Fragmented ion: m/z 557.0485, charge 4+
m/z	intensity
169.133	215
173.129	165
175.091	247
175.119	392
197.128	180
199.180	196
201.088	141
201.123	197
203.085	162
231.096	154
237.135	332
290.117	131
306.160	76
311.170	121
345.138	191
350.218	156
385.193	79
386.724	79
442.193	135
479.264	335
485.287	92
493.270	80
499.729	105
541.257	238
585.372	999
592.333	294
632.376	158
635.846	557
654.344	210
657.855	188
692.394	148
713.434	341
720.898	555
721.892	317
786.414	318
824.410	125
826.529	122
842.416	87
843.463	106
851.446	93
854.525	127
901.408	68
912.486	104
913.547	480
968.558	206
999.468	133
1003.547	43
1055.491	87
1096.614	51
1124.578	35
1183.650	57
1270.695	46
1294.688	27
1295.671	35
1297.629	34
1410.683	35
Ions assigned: y8 854.525, y9 968.558, y10 1096.614, y11 1183.650, y11(2+) 592.333, y12 1270.695, y12(2+) 635.846, y13(2+) 692.394, y14(2+) 720.898, y15(2+) 786.414, b2 231.096, b3 345.138, b4 442.193, b5 541.257, b6 654.344, b8 842.416, b8-H2O 824.410, b14-H2O 1410.683, internal-NPV 311.170
Top candidate: TENPVIMGLSSQNGQLRGPVK (prob. 99%)
Mods: none; Precursor error: +0.7 ppm; Intensity explained: 35%; Cleavages seen: 12 of 20; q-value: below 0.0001; Order not shown by the fragments: T1-E2, G14-K21

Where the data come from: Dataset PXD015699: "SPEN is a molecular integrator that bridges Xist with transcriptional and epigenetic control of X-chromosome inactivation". The origin of the sample is Mus musculus. Digestion was done with trypsin. Tandem mass spectra were obtained on Q Exactive HF-X by means of HCD fragmentation.